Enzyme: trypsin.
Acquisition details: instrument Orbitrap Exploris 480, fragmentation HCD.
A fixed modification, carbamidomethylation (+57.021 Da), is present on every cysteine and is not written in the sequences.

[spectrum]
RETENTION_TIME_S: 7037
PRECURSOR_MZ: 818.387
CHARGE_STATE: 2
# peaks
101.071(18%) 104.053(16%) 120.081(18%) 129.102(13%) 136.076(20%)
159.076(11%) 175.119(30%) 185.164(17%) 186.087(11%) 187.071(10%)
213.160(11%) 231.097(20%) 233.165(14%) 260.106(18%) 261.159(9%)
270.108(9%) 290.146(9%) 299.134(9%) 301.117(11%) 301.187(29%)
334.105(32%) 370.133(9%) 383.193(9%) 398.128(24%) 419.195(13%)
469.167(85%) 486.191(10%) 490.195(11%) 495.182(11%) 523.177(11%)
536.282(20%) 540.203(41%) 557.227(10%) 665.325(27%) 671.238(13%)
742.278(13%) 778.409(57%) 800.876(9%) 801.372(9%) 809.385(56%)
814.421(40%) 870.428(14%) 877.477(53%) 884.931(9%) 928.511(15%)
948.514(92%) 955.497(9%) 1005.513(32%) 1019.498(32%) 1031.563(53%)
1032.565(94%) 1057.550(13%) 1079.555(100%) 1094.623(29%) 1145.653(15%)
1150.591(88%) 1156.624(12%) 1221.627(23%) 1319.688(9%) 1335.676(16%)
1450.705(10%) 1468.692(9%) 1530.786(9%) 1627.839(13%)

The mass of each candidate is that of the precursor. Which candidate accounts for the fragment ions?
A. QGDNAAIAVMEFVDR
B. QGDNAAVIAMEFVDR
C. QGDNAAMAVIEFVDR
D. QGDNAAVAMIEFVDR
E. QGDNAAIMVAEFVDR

C

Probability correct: 0.90
Peak identities: a1 (101.07), Imm-M (104.05), Imm-F (120.08), y1 (175.12), internal VI-CO (185.16), b2 (186.09), internal VI (213.16), y2 (290.15), b3 (301.12), b4-NH3 (398.13), b5-NH3 (469.17), b5 (486.19), y4 (536.28), b6-NH3 (540.20), b6 (557.23), y5 (665.33), b7-NH3 (671.24), b8-NH3 (742.28), y6 (778.41), precursor-H2O++ (809.39), y7 (877.48), y8 (948.51), y9 (1079.56), y10 (1150.59), y11 (1221.63), y12 (1335.68), y13 (1450.71)
Likely interfering peptide: ADDGTLLGMNFYVEGVDDKLPGK (3+, m/z 818.73): b2 (187.07), y3 (301.19), y9 (928.51), y10 (1057.55), y11 (1156.62), y12 (1319.69)